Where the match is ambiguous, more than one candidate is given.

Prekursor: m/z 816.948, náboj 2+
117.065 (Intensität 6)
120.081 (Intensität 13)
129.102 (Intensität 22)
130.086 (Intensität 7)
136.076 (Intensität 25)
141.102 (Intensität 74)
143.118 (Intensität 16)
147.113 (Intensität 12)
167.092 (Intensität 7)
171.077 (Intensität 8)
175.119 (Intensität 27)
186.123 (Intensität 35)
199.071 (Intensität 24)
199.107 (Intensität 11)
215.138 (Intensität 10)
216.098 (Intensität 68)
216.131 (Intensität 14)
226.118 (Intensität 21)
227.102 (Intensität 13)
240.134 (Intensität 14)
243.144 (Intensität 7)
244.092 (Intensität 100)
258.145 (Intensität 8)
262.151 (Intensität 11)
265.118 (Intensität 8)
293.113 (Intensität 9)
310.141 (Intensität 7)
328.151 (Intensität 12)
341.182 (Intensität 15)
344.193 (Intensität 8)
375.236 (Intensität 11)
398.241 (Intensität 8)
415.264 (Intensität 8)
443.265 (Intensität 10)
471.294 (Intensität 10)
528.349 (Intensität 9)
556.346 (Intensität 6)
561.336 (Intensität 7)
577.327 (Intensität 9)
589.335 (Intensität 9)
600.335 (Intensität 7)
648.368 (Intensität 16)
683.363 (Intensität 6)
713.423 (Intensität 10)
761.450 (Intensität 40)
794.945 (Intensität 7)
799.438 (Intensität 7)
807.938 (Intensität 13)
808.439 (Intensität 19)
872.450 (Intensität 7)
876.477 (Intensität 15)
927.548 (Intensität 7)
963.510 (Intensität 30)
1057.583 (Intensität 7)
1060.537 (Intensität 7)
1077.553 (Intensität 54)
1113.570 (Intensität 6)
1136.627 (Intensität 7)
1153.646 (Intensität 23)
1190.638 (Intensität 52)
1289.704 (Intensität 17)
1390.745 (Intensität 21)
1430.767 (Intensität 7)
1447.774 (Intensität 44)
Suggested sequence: (+57.02)-KGTVLNSDISSVISR, 75%; or K(+57.02)GTVLNSDISSVISR, 15%
Positional isomers that this scan does not fully resolve.
Species: Escherichia coli
Marked peaks for the leading candidate: 175.119: y1+; 186.123: b1+; 226.118: b2-NH3+; 240.134: GTV-H2O internal; 243.144: b2+; 258.145: GTV internal; 262.151: y2+; 344.193: b3+; 375.236: y3+; 415.264: a4+; 443.265: b4+; 528.349: a5+; 556.346: b5+; 561.336: y5+; 648.368: y6+; 761.450: y7+; 807.938: p-H2O++; 808.439: p-NH3++; 872.450: b8+; 876.477: y8+; 963.510: y9+; 1060.537: y10-NH3+; 1077.553: y10+; 1190.638: y11+; 1289.704: y12+; 1390.745: y13+; 1447.774: y14+

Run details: The sample was sourced from Escherichia coli. Proteolytic enzyme: trypsin. Setup: Q Exactive, HCD.